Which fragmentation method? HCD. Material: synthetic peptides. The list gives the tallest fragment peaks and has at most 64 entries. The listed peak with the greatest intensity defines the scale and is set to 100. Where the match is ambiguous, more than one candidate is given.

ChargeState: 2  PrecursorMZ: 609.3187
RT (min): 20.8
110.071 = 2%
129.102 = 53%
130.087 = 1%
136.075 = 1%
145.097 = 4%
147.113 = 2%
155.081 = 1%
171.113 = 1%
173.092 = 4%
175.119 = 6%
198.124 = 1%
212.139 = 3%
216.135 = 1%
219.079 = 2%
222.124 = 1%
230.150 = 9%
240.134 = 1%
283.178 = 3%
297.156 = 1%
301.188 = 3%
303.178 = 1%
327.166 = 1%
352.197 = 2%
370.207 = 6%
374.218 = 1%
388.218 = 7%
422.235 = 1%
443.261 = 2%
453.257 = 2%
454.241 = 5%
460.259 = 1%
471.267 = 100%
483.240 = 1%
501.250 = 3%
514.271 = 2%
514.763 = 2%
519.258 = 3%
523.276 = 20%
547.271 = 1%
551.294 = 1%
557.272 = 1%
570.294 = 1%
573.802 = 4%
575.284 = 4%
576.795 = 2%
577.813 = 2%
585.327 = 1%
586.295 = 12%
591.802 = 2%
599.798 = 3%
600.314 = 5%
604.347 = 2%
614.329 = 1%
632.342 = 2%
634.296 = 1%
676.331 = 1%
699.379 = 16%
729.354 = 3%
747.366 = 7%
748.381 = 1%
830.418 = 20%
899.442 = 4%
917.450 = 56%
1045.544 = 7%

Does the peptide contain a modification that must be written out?
No modification to report.

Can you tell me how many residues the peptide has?
The peptide has 11 residues.

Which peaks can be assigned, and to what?
175.12 -> y1 +R, 303.18 -> y2 +Q, 374.22 -> y3 +A, 471.27 -> y4 +P, 586.30 -> y5 +D, 699.38 -> y6 +L, 830.42 -> y7 +M, 917.45 -> y8 +S, 1045.54 -> y9 +K, 523.28 -> y9 2+, 573.80 -> y10 2+ +T, 173.09 -> b2 +AT, 301.19 -> b3 +K, 388.22 -> b4 +S, 519.26 -> b5 +M, 632.34 -> b6 +L, 747.37 -> b7 +D, 453.26 -> y4-H2O, 454.24 -> y4-NH3, 899.44 -> y8-H2O, 514.27 -> y9-H2O 2+, 514.76 -> y9-NH3 2+, 155.08 -> b2-H2O, 283.18 -> b3-H2O, 370.21 -> b4-H2O, 501.25 -> b5-H2O, 614.33 -> b6-H2O, 729.35 -> b7-H2O, 145.10 -> a2, 604.35 -> a6, 600.31 -> precursor-H2O 2+, 198.12 -> KS-H2O internal, 212.14 -> TK-H2O internal, 216.14 -> KS internal, 219.08 -> SM internal, 230.15 -> TK internal, 297.16 -> PAQ internal, 460.26 -> KSML internal

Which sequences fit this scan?
1. ATKSMLDPAQR, confident

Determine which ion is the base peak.
The peak at m/z 471.267 is assigned to y4, which represents the last 4 residues (PAQR), charge 1+.